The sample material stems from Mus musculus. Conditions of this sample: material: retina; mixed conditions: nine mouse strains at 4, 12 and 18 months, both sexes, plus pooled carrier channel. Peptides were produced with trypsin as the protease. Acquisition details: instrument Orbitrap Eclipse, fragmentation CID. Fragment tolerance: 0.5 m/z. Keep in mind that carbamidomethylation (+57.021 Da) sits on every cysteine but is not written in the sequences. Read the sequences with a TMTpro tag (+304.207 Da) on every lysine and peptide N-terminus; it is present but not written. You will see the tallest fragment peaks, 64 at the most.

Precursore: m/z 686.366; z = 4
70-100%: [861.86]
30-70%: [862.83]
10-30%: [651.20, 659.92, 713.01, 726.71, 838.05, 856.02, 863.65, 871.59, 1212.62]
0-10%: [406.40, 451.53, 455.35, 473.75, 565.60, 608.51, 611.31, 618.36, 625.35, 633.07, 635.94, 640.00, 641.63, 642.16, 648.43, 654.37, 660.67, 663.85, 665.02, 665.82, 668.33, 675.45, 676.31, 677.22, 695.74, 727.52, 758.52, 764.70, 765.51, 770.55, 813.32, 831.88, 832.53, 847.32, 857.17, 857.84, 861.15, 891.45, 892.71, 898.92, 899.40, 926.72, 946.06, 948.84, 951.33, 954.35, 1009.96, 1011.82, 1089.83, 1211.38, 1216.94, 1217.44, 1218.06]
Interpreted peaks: 891.45 y5, 713.01 y7++, 770.55 y8++, 898.92 y10++, 676.31 b3, 473.75 b5++, 659.92 b8++, 926.72 b10++, 651.20 b8-H2O++ or b8-NH3++, 726.71 b13+++ or y13-H2O+++
Proposed peptide: QNENRPCDTKPNDNK
Assignment confidence: 99%
Alternative assignments: n/a
PTMs: only the fixed ones | Formula: C95[13C]21H191N29[15N]6O38S | Calculated monoisotopic mass: 2741.4337 Da | Backbone bonds with an ion: 5 of 14 | From protein: Nipped-B-like protein (Nipbl, Q6KCD5) | Location: 673-687 | Taxon: Mus musculus | Observed mass: 2741.435 Da